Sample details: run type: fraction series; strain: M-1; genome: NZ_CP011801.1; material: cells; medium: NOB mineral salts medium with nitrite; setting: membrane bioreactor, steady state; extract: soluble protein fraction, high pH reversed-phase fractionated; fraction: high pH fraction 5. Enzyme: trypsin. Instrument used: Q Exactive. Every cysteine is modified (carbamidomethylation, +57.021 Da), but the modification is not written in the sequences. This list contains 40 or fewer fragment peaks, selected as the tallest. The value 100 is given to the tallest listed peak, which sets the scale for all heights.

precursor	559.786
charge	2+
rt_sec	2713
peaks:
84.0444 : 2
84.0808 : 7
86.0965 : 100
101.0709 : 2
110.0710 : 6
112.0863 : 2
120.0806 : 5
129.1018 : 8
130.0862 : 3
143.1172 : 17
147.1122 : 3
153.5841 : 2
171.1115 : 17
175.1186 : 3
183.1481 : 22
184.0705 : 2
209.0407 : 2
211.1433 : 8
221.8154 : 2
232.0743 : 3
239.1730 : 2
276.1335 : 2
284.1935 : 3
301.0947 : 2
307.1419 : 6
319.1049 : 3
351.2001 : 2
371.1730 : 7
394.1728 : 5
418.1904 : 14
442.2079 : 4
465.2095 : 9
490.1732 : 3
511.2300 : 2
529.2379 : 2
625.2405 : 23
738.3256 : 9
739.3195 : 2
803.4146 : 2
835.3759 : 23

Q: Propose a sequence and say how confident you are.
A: GLIPICASCK
Assignment confidence: 99%

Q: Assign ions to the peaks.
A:
- immonium L/I, 86.0965
- y7, 835.3759
- y5, 625.2405
- internal IP-CO, 183.1481
- b2, 171.1115
- a2, 143.1172
- y7 2+, 418.1904
- y4, 465.2095
- y6, 738.3256
- internal IP, 211.1433
- y1-H2O, 129.1018
- internal PIC, 371.1730
- immonium K-NH3, 84.0808
- y2, 307.1419
- y3, 394.1728
- internal PICA, 442.2079
- internal CA, 232.0743
- internal CAS, 319.1049
- y1, 147.1122
- y1-NH3, 130.0862
- b3, 284.1935
- internal CAS-H2O, 301.0947
- internal PICAS, 529.2379

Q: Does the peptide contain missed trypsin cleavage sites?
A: There are none.

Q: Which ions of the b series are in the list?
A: b2 and b3.

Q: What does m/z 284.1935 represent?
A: The signal at m/z 284.1935 is annotated b3: the first 3 residues (GLI), charge 1+.

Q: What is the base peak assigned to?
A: The signal at m/z 86.0965 is annotated immonium L/I: the immonium ion of leucine or isoleucine.